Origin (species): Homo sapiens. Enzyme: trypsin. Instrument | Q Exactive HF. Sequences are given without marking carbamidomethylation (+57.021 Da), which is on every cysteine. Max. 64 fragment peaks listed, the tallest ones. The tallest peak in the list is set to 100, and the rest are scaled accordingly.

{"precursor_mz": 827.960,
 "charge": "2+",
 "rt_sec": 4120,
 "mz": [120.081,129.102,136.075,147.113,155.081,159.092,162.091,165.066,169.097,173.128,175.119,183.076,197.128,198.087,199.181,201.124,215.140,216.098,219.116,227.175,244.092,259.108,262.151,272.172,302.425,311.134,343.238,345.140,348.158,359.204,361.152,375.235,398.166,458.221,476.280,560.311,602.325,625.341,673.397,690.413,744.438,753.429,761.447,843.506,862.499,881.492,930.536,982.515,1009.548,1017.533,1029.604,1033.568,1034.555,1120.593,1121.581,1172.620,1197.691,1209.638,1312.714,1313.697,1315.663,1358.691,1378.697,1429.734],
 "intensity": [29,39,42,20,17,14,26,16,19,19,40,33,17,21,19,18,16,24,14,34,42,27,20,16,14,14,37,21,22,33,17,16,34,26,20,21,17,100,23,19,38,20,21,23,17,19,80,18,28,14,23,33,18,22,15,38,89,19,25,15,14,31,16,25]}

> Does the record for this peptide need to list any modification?
No, none to report.

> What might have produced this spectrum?
LTQDPAVSVALGQTVR (prob. 99%)

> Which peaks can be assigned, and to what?
175.119 -> y(1) | 197.128 -> b(2)-H2O | 215.140 -> b(2) | 345.140 -> int TQD | 375.235 -> y(3) | 458.221 -> b(4) | 560.311 -> y(5) | 673.397 -> y(6) | 744.438 -> y(7) | 843.506 -> y(8) | 930.536 -> y(9) | 982.515 -> b(10) | 1029.604 -> y(10) | 1197.691 -> y(12) | 1312.714 -> y(13)

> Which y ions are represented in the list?
y1, y3, y5, y6, y7, y8, y9, y10, y12 and y13.

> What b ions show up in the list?
b2, b4 and b10.